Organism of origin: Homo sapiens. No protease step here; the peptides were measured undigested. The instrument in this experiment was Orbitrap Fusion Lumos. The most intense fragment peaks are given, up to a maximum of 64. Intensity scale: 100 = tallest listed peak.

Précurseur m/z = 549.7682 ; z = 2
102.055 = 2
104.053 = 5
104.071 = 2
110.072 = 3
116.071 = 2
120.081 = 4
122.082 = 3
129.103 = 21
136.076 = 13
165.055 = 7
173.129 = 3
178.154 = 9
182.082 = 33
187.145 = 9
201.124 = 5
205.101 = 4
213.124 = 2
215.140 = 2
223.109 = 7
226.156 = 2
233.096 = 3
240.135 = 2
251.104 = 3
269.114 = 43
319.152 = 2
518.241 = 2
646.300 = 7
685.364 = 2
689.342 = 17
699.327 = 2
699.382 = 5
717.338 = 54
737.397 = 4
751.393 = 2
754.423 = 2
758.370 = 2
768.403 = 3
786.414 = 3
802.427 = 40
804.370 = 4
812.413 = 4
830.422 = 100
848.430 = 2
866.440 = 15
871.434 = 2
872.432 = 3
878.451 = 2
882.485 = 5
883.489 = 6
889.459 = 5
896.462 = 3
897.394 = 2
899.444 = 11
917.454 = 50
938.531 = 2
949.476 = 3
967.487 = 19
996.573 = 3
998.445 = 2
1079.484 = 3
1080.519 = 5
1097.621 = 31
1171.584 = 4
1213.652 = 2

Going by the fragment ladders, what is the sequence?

A neutral mass of 1097.522 Da follows from the precursor at m/z 549.7682 with charge 2+.

y series (read from the C-terminus; start 19.018, water plus a proton):
y1 182.082: +163.064 = Y
y2 269.114: +87.032 = S
y ion 737.397: +468.283 = an open gap
y ion 866.440: +129.043 = E
y ion 967.487: +101.047 = T
Subtract the last y ion from the whole peptide (MH+): 131.04 = M

b series, read from the N-terminus, beginning at a proton (1.007):
b2 233.096: +232.089 = a mass that would fit M + T
b4 518.241: +285.145 = a mass that would fit E + R, or V + W
b5 646.300: +128.059 = Q
b6 717.338: +71.038 = A
b7 830.422: +113.084 = L/I
b8 917.454: +87.032 = S
Taking water and the last b ion from MH+ leaves 163.06 = Y

Between the cleavages of b 518.241 and y 737.397, by the precursor mass: 156.10 = R

The matched sequence, MTERQALSY, has a theoretical mass of 1097.518 Da. These steps cannot tell L from I.

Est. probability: 99%
Assigned peaks: 102.055 (Imm-E), 104.053 (Imm-M), 136.076 (Imm-Y), 173.129 (LS-CO internal), 182.082 (y1), 201.124 (LS internal), 205.101 (a2), 233.096 (b2), 251.104 (y2-H2O), 269.114 (y2), 518.241 (b4), 646.300 (b5), 689.342 (a6), 699.327 (b6-H2O), 717.338 (b6), 737.397 (y6), 802.427 (a7), 812.413 (b7-H2O), 830.422 (b7), 848.430 (y7-H2O), 866.440 (y7), 889.459 (a8), 899.444 (b8-H2O), 917.454 (b8), 949.476 (y8-H2O), 967.487 (y8)